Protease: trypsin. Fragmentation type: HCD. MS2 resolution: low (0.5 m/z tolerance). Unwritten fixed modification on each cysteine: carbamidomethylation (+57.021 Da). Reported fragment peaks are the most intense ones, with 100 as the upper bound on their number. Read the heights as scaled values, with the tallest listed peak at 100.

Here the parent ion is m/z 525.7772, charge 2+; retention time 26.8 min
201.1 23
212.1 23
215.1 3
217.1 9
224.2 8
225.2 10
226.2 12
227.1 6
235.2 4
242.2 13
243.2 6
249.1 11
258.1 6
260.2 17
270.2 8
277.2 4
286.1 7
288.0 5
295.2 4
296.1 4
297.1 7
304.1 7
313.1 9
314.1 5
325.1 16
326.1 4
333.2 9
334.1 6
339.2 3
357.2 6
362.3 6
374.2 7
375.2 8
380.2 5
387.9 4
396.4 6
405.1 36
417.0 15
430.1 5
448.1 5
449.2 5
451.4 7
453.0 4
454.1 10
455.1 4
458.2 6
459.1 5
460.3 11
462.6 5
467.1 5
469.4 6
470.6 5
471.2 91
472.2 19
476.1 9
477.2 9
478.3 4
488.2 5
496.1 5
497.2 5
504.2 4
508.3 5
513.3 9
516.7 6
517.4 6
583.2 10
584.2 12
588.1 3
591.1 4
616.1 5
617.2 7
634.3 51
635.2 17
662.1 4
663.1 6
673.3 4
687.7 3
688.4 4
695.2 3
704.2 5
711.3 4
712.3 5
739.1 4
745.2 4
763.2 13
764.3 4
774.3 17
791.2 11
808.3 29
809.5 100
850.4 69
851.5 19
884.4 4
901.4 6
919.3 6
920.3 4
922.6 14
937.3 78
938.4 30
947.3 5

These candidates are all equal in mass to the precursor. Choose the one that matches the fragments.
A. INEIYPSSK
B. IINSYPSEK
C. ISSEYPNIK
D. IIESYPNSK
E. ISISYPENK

C
Count of matched b and y ions: 4 for A, 6 for B, 12 for C, 4 for D and 6 for E.

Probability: 0.99
Explained peaks:
| m/z | ion |
|---|---|
| 374.2 | y_3 |
| 471.2 | y_4 |
| 634.3 | y_5 |
| 763.2 | y_6 |
| 850.4 | y_7 |
| 937.3 | y_8 |
| 201.1 | b_2 |
| 288.0 | b_3 |
| 791.2 | b_7 |
| 242.2 | y_2-H2O |
| 617.2 | y_5-NH3 |
| 460.3 | y_8-H2O++ |
| 774.3 | b_7-NH3 |
| 260.2 | y_2 or a_3 |
| 472.2 | y_4 13C |
| 635.2 | y_5 13C |
| 764.3 | y_6 13C |
| 851.5 | y_7 13C |
| 938.4 | y_8 13C |